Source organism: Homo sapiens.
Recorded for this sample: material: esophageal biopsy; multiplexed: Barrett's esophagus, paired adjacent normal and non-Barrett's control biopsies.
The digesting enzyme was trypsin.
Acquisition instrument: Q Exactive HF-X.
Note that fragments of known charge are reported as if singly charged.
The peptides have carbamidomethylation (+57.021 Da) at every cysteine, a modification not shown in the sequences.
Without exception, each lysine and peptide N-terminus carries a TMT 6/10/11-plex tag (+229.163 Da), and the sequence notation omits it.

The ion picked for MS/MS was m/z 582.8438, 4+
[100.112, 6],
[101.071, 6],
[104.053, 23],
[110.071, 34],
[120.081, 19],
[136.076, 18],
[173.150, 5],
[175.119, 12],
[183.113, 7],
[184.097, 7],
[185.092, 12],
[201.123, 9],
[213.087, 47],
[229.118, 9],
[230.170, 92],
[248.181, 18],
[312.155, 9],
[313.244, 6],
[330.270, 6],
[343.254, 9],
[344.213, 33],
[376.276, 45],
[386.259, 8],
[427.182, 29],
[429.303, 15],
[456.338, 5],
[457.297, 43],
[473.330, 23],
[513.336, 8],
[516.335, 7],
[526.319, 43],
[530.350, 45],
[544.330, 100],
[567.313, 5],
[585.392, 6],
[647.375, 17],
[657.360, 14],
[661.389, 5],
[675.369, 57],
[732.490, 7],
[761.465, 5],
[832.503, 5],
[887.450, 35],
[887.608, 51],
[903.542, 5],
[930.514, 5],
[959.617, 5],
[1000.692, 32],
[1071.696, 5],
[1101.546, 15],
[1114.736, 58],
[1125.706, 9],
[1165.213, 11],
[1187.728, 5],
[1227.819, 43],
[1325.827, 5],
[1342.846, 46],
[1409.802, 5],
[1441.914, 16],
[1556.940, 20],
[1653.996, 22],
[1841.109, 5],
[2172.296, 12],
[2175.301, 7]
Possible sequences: {"NISMPDVDLNLKGPK": "secure"}
Formula: C95[13C]12H181N22[15N]3O29S | Theoretical neutral mass: 2327.3491 Da | Cleavages seen: 14 of 14 | Taxon: Homo sapiens | Measured neutral mass: 2327.346 Da
Identified fragments: immonium M 104.053; internal IS-H2O 183.113; internal PD-CO 185.092; internal IS 201.123; internal PD 213.087; internal DL 229.118; intact tag 230.170; internal PDV 312.155; b(1) 344.213; y(1) 376.276; internal PDVD 427.182; a(2) 429.303; b(2) 457.297; y(2) 473.330; a(3) 516.335; b(3)-H2O 526.319; y(3) 530.350; b(3) 544.330; internal NLK 585.392; a(4) 647.375; b(4)-H2O 657.360; b(4) 675.369; b(6) 887.450; y(4) 887.608; y(5) 1000.692; b(8) 1101.546; y(6) 1114.736; y(7) 1227.819; y(8)-NH3 1325.827; y(8) 1342.846; y(9) 1441.914; y(10) 1556.940; y(11) 1653.996